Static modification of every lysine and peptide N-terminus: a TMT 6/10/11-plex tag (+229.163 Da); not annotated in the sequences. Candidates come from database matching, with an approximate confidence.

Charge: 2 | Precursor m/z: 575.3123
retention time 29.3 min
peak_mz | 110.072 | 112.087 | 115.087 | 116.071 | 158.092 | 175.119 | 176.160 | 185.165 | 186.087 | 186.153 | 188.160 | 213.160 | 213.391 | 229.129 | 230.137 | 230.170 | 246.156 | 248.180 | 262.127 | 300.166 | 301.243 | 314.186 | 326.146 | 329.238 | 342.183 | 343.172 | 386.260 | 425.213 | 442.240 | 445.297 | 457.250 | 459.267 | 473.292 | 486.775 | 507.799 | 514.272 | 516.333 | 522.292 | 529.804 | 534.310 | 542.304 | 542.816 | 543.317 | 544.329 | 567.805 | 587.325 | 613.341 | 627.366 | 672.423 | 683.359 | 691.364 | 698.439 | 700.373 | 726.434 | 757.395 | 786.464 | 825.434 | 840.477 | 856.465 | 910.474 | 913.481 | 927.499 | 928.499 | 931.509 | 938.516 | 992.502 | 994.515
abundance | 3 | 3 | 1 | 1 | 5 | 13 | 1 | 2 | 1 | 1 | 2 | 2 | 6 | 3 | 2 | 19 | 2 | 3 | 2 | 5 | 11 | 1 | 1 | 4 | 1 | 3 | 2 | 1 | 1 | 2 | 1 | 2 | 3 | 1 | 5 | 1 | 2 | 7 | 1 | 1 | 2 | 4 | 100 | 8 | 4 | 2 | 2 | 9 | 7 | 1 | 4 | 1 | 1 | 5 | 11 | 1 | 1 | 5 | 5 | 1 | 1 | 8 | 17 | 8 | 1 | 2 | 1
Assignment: VGSAM[Oxidation]VNAR
Estimated confidence: 99%
Also possible: n/a
Mods: oxidation on M5 | Theoretical neutral mass: 1148.6175 Da | Bonds covered: 7 of 8 | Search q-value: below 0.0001 | Protein match: Coagulation factor XIII A chain (F13A1, F6UZI2) | Protein positions: 262-270 | Order not fixed by the main ion series: V6-N7
What each peak is:
175.119	y1
246.156	y2
459.267	y4
230.137	y4++
329.238	b1
386.260	b2
473.292	b3
544.329	b4
691.364	b5
158.092	y1-NH3
229.129	y2-NH3
343.172	y3-NH3
442.240	y4-NH3
542.304	y5-CH4SO
613.341	y6-CH4SO
700.373	y7-CH4SO
757.395	y8-CH4SO
627.366	b5-CH4SO
726.434	b6-CH4SO
840.477	b7-CH4SO
301.243	a1
445.297	a3
516.333	a4
543.317	precursor-CH4SO++
112.087	imm R-NH3
230.170	whole tag

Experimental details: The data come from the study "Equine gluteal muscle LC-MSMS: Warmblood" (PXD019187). The biological material was derived from Equus caballus. Sample details: strain: Warmblood; material: gluteus medius muscle; mixed groups: myofibrillar myopathy and control horses in one TMT10 set; extract: RIPA buffer protein extract, tryptic peptides. The protease used was trypsin. Recorded on Q Exactive HF.